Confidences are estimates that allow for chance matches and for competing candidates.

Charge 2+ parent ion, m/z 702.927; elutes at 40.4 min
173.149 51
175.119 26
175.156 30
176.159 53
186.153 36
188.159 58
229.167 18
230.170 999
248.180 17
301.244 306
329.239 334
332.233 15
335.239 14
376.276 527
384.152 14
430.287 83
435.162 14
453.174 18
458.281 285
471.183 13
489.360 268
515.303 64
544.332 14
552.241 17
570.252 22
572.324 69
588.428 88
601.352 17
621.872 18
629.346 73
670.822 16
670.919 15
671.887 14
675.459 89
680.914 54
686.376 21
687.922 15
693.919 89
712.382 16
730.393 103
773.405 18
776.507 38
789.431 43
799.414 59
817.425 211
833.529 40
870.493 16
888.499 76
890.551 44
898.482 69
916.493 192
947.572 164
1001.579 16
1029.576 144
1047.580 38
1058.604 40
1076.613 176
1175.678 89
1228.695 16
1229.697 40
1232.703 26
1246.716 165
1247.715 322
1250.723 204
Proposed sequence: [+229.1629]-VEGGGTSVIK[+229.1629] (near certain, 99%)
Molecular formula: C56[13C]8H111N13[15N]2O19; Monoisotopic mass: 1403.8390 Da; Share of listed intensity explained: 76%; Bond coverage: 9 of 9; Protein match: Syndecan-1 (Sdc1, P18828); Protein positions: 181-190; Measured neutral mass: 1403.839 Da; Order not shown by the fragments: none
Assigned peaks: y1 (376.276), y2 (489.360), y3 (588.428), y4 (675.459), y5 (776.507), y6 (833.529), y7 (890.551), y8 (947.572), y9 (1076.613), b1 (329.239), b2 (458.281), b3 (515.303), b4 (572.324), b5 (629.346), b6 (730.393), b7 (817.425), b8 (916.493), b9 (1029.576), y9-H2O (1058.604), b6-H2O (712.382), b7-H2O (799.414), b8-H2O (898.482), a1 (301.244), a2 (430.287), a4 (544.332), a5 (601.352), a7 (789.431), a8 (888.499), a9 (1001.579), precursor-H2O++ (693.919), intact tag (230.170)

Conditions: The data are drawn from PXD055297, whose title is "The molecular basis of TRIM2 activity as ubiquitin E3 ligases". Species in the dataset: Homo sapiens and Mus musculus. Experimental condition: method: TMT isobaric labelling, high pH reversed-phase fractionation, nanoLC-MS/MS DDA; fraction: fraction 11. The protease used was trypsin. MS2 fragmentation method: HCD.